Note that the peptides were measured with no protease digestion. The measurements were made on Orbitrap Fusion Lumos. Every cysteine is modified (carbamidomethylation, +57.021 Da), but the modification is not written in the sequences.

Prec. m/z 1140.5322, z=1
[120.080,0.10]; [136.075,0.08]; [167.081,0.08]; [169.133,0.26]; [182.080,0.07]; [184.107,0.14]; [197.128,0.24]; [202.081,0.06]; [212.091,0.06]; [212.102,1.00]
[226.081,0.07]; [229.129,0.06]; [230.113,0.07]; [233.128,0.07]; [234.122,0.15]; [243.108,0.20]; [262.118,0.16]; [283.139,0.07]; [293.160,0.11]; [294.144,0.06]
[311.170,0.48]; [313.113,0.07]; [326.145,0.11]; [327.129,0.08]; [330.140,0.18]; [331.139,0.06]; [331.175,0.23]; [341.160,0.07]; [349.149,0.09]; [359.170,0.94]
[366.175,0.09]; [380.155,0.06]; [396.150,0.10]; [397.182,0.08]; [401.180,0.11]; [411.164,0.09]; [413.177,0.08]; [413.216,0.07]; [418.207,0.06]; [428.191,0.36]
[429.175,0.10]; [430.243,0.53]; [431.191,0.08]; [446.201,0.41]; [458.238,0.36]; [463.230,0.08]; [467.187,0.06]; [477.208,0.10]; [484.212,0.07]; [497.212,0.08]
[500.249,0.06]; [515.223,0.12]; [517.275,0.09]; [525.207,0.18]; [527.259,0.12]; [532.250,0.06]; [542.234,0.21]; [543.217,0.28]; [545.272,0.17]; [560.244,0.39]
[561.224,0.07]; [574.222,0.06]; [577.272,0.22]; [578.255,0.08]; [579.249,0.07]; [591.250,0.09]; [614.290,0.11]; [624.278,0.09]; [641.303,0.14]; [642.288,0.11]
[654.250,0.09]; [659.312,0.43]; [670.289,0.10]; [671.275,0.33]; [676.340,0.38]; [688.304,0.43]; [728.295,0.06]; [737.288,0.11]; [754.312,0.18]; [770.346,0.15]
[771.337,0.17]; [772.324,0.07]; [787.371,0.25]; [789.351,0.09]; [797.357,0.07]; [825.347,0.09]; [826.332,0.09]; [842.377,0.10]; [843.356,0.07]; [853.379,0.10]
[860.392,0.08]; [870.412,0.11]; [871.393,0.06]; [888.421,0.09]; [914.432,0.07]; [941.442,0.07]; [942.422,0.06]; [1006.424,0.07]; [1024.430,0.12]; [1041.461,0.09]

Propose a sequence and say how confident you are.
VPNFSNQTAY
P(correct): 99%

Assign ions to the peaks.
ion	m/z
imm F	120.080
imm Y	136.075
a2	169.133
y1	182.080
b2	197.128
b3	311.170
internal SNQ	330.140
internal NFS-H2O	331.139
internal NFS	349.149
internal PNF	359.170
a4	430.243
internal PNFS	446.201
b4	458.238
internal FSNQ	477.208
a5	517.275
b5-H2O	527.259
b5	545.272
internal PNFSN	560.244
y5-H2O	578.255
b6-H2O	641.303
b6-NH3	642.288
b6	659.312
internal PNFSNQ	688.304
b7-NH3	770.346
b7	787.371
b8-H2O	870.412
b8-NH3	871.393
b8	888.421
b9-H2O	941.442
b9-NH3	942.422
y9-NH3	1024.430
y9	1041.461

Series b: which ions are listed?
b2, b3, b4, b5, b6, b7 and b8.

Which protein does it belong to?
Nuclear pore complex protein Nup133 (NUP133, Q8WUM0, Homo sapiens), residues 409 to 418.

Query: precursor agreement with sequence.
A theoretical m/z of 1140.5320 puts the error at +0.2 ppm.